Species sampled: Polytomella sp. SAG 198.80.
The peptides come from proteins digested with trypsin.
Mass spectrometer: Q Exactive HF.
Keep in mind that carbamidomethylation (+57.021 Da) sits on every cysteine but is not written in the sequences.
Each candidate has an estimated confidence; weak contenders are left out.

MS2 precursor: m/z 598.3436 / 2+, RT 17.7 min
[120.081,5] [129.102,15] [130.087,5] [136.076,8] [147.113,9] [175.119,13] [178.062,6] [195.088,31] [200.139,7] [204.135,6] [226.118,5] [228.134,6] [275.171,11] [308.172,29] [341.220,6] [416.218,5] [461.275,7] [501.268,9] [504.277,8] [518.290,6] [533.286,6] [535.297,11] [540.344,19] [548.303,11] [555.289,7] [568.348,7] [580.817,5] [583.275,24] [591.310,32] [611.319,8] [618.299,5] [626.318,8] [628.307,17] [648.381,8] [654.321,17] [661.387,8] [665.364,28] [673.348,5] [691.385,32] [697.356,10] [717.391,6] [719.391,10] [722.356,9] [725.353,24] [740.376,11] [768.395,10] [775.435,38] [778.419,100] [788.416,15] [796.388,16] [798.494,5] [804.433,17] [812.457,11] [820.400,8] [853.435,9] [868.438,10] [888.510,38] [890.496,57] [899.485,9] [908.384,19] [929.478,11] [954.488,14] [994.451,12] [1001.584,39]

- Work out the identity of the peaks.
  y1-H2O (129.10) | y1-NH3 (130.09) | y1 (147.11) | b2 (195.09) | y2 (204.14) | int VAG (228.13) | y3 (275.17) | b3 (308.17) | int LIN (341.22) | y5 (461.28) | b5 (535.30) | y6 (548.30) | b6 (648.38) | y7 (661.39) | y8 (775.44) | b8-H2O (804.43) | y9 (888.51) | y10 (1001.58)

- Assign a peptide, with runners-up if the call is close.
  GHLINISSVAGK [almost certain]